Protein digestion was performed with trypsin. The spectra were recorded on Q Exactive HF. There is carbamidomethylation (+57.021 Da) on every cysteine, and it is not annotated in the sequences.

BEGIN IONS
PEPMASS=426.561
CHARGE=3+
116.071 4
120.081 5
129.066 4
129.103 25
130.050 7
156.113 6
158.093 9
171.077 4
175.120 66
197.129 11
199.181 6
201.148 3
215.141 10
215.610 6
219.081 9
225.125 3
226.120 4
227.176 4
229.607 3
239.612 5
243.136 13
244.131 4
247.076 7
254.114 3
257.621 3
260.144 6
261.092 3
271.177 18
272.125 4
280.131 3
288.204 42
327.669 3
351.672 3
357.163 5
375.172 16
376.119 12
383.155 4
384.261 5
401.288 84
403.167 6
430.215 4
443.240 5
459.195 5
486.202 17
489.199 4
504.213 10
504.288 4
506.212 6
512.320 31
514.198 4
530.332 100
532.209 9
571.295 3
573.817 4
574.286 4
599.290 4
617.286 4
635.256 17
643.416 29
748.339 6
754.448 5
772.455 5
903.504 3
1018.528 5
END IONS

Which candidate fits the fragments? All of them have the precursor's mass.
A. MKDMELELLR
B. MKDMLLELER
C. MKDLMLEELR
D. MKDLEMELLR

Choice A, MKDMELELLR. b and y ion matches: 15 for A, 8 for B, 7 for C and 12 for D.

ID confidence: 99%
Peaks accounted for: {"158.093": "y1-NH3", "175.120": "y1", "199.181": "int(LL-CO)", "201.148": "y3 2+", "215.141": "int(EL-CO)", "219.081": "int(DM-CO)", "225.125": "int(EL-H2O)", "227.176": "int(LL)", "243.136": "int(EL)", "244.131": "int(KD)", "247.076": "int(DM)", "260.144": "b2", "261.092": "int(ME)", "271.177": "y2-NH3", "288.204": "y2", "357.163": "b3-H2O", "375.172": "b3", "376.119": "int(DME)", "384.261": "y3-NH3", "401.288": "y3", "489.199": "int(DMEL)", "504.213": "int(KDME)", "506.212": "b4", "512.320": "y4-H2O", "530.332": "y4", "573.817": "y9 2+", "635.256": "b5", "643.416": "y5", "748.339": "b6", "754.448": "y6-H2O", "772.455": "y6", "903.504": "y7", "1018.528": "y8"}